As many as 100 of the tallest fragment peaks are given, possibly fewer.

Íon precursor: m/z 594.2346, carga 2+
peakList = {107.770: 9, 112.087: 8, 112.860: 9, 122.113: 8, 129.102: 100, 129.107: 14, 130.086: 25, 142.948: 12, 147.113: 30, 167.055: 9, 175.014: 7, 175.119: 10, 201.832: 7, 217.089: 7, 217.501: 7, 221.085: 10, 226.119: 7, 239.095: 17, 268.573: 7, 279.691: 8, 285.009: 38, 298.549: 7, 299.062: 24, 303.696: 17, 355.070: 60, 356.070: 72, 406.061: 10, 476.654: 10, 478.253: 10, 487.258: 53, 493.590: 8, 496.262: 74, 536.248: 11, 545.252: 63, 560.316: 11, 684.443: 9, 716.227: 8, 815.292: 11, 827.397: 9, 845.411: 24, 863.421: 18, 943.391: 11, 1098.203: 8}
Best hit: none found
Precursor neutral mass: 1186.455 Da

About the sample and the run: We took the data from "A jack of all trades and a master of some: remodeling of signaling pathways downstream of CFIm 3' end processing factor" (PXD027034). The biological material was derived from Homo sapiens. Conditions of this sample: material: cultured cells (cell line). Recorded on Q Exactive HF.